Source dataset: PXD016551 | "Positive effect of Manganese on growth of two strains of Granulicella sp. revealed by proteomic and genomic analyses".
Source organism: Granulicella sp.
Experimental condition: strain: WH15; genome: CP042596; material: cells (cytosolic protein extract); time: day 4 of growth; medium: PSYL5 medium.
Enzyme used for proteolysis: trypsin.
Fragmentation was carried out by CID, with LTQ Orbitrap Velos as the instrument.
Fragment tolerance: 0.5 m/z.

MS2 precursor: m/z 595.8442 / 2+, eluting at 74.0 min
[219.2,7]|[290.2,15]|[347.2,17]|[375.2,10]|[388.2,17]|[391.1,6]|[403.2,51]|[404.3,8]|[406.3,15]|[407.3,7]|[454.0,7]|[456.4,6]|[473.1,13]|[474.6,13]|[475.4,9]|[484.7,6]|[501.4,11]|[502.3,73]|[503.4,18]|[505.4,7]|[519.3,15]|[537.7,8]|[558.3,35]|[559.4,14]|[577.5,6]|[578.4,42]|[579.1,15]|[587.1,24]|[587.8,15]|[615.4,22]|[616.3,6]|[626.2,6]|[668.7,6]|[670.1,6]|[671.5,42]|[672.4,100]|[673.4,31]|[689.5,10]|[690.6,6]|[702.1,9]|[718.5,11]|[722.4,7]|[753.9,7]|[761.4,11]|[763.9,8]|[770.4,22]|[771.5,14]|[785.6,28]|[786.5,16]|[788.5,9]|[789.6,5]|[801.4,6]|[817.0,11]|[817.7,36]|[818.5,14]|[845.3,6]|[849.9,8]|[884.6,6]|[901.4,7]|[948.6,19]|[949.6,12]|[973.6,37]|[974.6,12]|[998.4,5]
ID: ELYLGLVLDR (0.50); else ELYLGIVLDR (0.50)
Leucine and isoleucine cannot be told apart here.
Measured neutral mass: 1189.674 Da
Assigned peaks under the best match:
- 290.2: y2
- 388.2: b3-H2O
- 403.2: y3
- 404.3: y3 13C
- 406.3: b3
- 502.3: y4
- 503.4: y4 13C
- 519.3: b4
- 558.3: b5-H2O
- 559.4: b5-H2O 13C
- 587.1: prec-H2O++
- 615.4: y5
- 616.3: y5 13C
- 671.5: b6-H2O
- 672.4: y6
- 673.4: y6 13C
- 689.5: b6
- 770.4: b7-H2O
- 771.5: b7-H2O 13C
- 785.6: y7
- 786.5: y7 13C
- 788.5: b7
- 789.6: b7 13C
- 901.4: b8
- 948.6: y8
- 949.6: y8 13C